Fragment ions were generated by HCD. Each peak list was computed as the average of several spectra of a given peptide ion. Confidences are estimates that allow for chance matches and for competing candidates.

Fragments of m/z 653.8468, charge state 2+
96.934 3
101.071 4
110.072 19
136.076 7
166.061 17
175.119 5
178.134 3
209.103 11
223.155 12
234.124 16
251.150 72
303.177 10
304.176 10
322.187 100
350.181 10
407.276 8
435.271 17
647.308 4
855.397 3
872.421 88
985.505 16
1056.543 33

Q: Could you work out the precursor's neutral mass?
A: Take the m/z, subtract 1.00728, multiply what remains by 2, and you get 1305.679 Da.

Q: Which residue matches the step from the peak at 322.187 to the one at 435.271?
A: The spacing comes out at 113.084. That corresponds to leucine or isoleucine (L/I), residue mass 113.084.

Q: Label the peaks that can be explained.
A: y1 +R = 175.119, y2 +Q = 303.177, y6 = 647.308, y8 +PQ = 872.421, y9 +L = 985.505, y10 +A = 1056.543, b2 +LH = 251.150, b3 +A = 322.187, b4 +L = 435.271, y8-NH3 = 855.397, b3-H2O = 304.176, a2 = 223.155, a4 = 407.276, internal HA = 209.103, Imm-Q = 101.071, Imm-H = 110.072

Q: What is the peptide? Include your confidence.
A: LHALPQGSAEQR
Match confidence: secure, 99%

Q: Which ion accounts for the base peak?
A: The identity of the m/z 322.187 peak is b3: the first 3 residues (LHA), charge 1+.